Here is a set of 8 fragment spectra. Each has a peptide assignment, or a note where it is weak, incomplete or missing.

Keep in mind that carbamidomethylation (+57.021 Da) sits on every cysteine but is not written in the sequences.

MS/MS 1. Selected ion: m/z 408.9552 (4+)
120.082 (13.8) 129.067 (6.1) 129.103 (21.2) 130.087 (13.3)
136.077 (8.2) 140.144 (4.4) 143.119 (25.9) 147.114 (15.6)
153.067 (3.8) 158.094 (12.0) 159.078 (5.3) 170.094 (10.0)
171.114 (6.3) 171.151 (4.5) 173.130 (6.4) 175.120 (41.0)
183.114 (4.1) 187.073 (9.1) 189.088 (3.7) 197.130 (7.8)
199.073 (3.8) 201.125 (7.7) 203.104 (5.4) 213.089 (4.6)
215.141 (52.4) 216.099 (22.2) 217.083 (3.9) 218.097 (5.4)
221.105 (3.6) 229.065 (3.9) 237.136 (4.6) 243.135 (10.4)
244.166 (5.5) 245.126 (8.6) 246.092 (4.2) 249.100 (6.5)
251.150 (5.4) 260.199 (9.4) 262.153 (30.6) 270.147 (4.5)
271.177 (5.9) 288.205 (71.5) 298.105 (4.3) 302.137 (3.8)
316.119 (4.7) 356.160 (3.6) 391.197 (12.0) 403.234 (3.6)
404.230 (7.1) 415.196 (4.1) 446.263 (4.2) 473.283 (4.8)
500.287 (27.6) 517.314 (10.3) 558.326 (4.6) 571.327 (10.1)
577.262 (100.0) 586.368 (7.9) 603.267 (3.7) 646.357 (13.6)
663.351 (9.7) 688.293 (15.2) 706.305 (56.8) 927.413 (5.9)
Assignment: EHQAHVENLEADIK - 90%
Modified residues: none | Cleavages seen: 4 of 13 | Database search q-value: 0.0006 | Source protein: Golgin subfamily A member 4 (GOLGA4, Q13439) | Protein's organism: Homo sapiens | Order not fixed by the main ion series: E1-H5, V6-E10, A11-D12
Identified fragments:
129.103  y1-H2O
130.087  y1-NH3
147.114  y1
249.100  b2-H2O
260.199  y2
302.137  b5(2+)
446.263  y4
603.267  b5
927.413  b8-H2O

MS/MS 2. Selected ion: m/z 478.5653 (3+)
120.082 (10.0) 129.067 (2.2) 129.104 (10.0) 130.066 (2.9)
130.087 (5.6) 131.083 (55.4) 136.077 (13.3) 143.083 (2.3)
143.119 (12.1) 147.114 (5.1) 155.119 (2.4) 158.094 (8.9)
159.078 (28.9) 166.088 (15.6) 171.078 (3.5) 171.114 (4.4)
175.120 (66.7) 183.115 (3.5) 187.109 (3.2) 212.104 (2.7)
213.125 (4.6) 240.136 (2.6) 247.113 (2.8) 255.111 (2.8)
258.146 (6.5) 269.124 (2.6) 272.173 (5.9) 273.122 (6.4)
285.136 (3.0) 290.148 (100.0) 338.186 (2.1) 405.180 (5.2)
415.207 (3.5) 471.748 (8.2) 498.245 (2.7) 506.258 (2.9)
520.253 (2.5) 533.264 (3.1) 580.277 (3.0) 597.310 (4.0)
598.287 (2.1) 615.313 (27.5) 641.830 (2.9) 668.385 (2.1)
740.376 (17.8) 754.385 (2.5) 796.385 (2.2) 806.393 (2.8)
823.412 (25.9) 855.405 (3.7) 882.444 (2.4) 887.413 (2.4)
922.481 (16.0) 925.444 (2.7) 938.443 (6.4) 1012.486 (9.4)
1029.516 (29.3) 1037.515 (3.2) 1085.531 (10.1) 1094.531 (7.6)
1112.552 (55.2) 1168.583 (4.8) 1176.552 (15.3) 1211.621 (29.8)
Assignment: SAVM(ox)SGNRPLDDR - 99%
Modified residues: oxidation on M4 | Cleavages seen: 8 of 12 | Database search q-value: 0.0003 | Source protein: Uncharacterized protein C1orf198 (C1orf198, Q9H425) | Protein's organism: Homo sapiens | Order not fixed by the main ion series: S1-A2, G6-R8, P9-L10
Identified fragments:
131.083  a2
143.119  AV-CO internal
158.094  y1-NH3
159.078  b2
171.114  AV internal
175.120  y1
240.136  b3-H2O
247.113  VM(ox) internal
258.146  b3
273.122  y2-NH3
290.148  y2
405.180  b4
415.207  SGNR internal
471.748  y8(2+)
506.258  b10-H2O(2+)
597.310  y5-H2O
598.287  y5-NH3
615.313  y5
754.385  y6-NH3
925.444  y8-NH3
1012.486  b10-NH3
1029.516  b10
1112.552  y10-CH4SO
1176.552  y10
1211.621  y11-CH4SO

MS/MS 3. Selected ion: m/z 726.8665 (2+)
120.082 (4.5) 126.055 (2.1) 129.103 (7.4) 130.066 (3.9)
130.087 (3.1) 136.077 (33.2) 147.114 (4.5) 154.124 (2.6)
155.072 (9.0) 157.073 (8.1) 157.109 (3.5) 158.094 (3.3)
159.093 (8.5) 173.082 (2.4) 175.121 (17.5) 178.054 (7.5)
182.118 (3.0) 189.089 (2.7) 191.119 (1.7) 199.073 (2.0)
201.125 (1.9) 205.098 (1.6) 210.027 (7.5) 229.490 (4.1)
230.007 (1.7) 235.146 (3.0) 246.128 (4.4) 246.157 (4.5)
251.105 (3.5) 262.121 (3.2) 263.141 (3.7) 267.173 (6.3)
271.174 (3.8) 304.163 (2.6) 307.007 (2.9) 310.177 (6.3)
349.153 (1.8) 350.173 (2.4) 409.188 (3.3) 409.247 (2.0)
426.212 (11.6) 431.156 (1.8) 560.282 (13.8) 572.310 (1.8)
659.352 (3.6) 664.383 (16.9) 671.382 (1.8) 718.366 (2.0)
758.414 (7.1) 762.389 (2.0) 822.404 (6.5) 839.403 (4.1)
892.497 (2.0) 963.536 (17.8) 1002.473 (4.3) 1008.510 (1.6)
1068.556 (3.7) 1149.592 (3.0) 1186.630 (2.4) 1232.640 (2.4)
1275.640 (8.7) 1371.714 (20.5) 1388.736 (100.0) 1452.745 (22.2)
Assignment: RM(ox)ADALDNYVIR - 90%
Modified residues: oxidation on M2 | Cleavages seen: 5 of 11 | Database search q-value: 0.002 | Source protein: Propionyl-CoA carboxylase alpha chain, mitochondrial (PCCA, P05165) | Protein's organism: Homo sapiens | Order not fixed by the main ion series: R1-M2, A3-D4, L6-D7, N8-I11
Identified fragments:
136.077  imm(Y)
157.109  y1-H2O
158.094  y1-NH3
175.121  y1
426.212  b4-CH4SO
664.383  y5
718.366  precursor-NH3(2+)
762.389  y6-NH3
839.403  b8-CH4SO
892.497  y7
963.536  y8
1002.473  b9-CH4SO
1149.592  y10
1232.640  y11-CH4SO
1452.745  precursor

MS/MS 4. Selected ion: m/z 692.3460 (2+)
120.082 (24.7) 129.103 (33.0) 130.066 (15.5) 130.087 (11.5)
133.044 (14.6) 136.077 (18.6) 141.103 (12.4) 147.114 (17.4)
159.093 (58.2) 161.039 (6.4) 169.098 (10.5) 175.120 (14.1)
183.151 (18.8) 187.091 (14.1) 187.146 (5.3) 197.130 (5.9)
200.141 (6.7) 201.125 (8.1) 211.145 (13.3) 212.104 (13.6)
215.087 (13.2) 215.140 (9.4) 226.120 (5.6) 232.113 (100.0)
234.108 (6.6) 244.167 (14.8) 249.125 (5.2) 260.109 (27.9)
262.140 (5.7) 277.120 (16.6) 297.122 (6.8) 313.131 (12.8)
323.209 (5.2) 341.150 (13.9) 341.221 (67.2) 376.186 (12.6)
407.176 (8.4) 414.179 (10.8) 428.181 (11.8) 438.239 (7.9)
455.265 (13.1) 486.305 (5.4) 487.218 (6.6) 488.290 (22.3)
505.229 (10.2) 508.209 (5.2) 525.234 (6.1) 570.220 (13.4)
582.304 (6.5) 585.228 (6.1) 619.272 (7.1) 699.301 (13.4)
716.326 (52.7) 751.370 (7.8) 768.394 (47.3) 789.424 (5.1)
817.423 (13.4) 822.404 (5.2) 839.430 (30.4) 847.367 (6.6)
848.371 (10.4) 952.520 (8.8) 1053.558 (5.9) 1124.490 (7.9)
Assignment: GSWTLAPTDNPPK - 99%
Modified residues: none | Cleavages seen: 8 of 12 | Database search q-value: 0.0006 | Source protein: Docking protein 1 (DOK1, Q99704) | Protein's organism: Homo sapiens | Order not fixed by the main ion series: G1-W3, P7-D9
Identified fragments:
129.103  y1-H2O
130.087  y1-NH3
147.114  y1
159.093  imm(W)
244.167  y2
313.131  b3-H2O
323.209  y3-H2O
341.221  y3
376.186  y7-NH3(2+)
414.179  b4-H2O
428.181  PTDN internal
438.239  y4-NH3
455.265  y4
525.234  PTDNP internal
751.370  y7-NH3
768.394  y7
822.404  y8-NH3
839.430  y8
952.520  y9
1053.558  y10

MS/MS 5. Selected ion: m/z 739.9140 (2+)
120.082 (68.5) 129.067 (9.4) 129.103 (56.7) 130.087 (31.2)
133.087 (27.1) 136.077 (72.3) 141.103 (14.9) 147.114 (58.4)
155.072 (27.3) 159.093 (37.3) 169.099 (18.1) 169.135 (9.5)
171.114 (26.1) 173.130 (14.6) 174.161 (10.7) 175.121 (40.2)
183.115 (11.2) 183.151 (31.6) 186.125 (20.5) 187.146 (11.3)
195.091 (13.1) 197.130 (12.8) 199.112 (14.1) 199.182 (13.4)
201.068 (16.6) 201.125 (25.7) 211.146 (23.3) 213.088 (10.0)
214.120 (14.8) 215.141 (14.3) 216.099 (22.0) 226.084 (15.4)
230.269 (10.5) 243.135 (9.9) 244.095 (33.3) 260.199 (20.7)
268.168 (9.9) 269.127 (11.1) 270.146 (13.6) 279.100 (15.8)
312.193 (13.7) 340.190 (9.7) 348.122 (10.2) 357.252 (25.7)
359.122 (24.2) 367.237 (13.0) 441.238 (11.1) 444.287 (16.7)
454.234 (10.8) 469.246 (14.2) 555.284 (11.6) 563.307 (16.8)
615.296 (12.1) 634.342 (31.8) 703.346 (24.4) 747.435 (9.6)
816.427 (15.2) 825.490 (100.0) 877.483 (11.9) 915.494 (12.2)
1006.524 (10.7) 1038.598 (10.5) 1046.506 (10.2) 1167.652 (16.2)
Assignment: TPLENVPGNLSPIK - 99%
Modified residues: none | Cleavages seen: 9 of 13 | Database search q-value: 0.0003 | Source protein: Neurobeachin (NBEA, Q8NFP9) | Protein's organism: Homo sapiens | Order not fixed by the main ion series: T1-P2, P7-L10
Identified fragments:
129.103  y1-H2O
130.087  y1-NH3
147.114  y1
171.114  a2
199.112  b2
260.199  y2
269.127  PGN internal
312.193  b3
340.190  PLE internal
357.252  y3
441.238  b4
444.287  y4
454.234  PLEN internal
469.246  PGNLS internal
555.284  b5
825.490  y8
1038.598  y10
1167.652  y11

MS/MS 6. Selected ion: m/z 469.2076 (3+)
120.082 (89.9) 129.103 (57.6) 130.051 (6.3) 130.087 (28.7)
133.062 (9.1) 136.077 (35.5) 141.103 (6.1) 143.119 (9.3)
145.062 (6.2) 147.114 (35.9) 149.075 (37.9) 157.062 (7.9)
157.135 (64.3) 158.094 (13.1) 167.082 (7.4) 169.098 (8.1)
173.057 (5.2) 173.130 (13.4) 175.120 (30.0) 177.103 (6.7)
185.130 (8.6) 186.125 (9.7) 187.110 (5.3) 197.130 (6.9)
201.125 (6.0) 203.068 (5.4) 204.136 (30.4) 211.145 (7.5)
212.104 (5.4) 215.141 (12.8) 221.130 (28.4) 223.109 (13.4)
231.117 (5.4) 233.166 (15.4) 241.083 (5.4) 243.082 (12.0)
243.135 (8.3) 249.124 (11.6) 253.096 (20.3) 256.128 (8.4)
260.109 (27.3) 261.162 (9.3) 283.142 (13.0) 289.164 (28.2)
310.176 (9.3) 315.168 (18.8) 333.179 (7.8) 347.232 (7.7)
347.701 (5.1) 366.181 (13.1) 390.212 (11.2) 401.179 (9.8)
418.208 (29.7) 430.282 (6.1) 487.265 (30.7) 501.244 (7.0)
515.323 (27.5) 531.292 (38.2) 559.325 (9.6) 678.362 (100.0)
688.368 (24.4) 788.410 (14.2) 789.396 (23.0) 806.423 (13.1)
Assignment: ENENMMEGNLPK - 60%; EEPEMGSVQENR as its M+1 isotope - 10%
Identified fragments for the first candidate:
129.103  y1-H2O
130.087  y1-NH3
147.114  y1
788.410  y7

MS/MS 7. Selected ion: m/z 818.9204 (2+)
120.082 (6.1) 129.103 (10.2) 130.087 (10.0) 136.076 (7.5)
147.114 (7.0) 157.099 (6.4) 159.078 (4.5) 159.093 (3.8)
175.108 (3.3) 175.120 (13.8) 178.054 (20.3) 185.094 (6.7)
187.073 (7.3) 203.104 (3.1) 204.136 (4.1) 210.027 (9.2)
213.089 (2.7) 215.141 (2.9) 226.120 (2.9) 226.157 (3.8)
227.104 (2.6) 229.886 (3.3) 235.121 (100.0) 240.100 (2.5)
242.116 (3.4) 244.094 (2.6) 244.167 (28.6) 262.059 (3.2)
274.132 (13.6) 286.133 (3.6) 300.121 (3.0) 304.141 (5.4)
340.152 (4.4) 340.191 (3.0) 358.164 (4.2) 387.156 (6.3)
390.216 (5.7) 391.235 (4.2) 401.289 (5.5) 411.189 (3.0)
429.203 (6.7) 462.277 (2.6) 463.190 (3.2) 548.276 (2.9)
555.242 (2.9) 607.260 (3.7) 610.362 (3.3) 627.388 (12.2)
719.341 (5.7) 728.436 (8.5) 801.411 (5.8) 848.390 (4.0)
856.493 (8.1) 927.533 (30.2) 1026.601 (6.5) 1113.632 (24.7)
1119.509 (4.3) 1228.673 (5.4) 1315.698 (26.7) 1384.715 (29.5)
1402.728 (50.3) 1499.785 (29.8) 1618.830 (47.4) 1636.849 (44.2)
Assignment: HPSSDSVAQTPELLR - 99%
Modified residues: none | Cleavages seen: 12 of 14 | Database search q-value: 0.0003 | Source protein: MAP kinase-activating death domain protein (MADD, Q8WXG6) | Protein's organism: Homo sapiens | Order not fixed by the main ion series: P11-E12
Identified fragments:
157.099  PS-CO internal
175.120  y1
185.094  PS internal
227.104  PE internal
235.121  b2
304.141  b3-H2O
340.191  PEL internal
387.156  PSSD internal
401.289  y3
610.362  y5-NH3
627.388  y5
728.436  y6
856.493  y7
927.533  y8
1026.601  y9
1113.632  y10
1228.673  y11
1315.698  y12
1384.715  y13-H2O
1402.728  y13
1499.785  y14
1636.849  precursor

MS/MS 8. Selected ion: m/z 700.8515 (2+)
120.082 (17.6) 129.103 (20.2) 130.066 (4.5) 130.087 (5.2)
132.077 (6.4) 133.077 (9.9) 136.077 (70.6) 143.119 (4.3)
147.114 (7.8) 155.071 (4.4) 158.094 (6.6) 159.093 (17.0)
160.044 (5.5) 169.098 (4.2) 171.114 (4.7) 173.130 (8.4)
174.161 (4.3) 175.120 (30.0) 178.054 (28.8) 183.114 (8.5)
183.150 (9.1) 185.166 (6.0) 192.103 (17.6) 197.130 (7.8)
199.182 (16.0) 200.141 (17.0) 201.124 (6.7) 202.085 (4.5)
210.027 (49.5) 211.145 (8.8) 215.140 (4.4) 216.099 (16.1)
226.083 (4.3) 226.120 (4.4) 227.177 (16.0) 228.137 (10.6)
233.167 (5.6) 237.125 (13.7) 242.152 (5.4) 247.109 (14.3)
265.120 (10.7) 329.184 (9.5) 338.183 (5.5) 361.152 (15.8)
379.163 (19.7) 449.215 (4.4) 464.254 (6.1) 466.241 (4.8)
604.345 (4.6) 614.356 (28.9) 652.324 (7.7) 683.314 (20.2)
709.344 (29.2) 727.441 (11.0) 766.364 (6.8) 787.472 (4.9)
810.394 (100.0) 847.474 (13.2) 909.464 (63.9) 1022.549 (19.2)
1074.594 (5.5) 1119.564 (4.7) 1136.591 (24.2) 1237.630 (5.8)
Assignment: YTNLVTGWQYR - 99%
Modified residues: none | Cleavages seen: 10 of 10 | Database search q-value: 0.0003 | Source protein: Oxysterol-binding protein-related protein 11 (OSBPL11, Q9BXB4) | Protein's organism: Homo sapiens | Order not fixed by the main ion series: none
Identified fragments:
136.077  imm(Y)
158.094  y1-NH3
159.093  imm(W)
173.130  VT-CO internal
175.120  y1
183.114  VT-H2O internal
200.141  NL-CO internal
201.124  VT internal
216.099  TN internal
228.137  NL internal
237.125  a2
247.109  b2-H2O
265.120  b2
329.184  TNL internal
338.183  y2
361.152  b3-H2O
379.163  b3
449.215  y3-NH3
466.241  y3
652.324  y4
709.344  y5
810.394  y6
909.464  y7
1022.549  y8
1119.564  y9-NH3
1136.591  y9
1237.630  y10

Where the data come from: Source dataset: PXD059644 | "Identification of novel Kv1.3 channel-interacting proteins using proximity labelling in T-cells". This sample is of Homo sapiens origin. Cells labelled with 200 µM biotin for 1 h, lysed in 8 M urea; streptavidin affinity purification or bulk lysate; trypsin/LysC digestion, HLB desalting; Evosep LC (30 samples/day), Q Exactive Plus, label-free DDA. Protease for the digest: trypsin. Peaks come from MaxQuant's processed lists, in which most multiply charged fragments are given as 1+.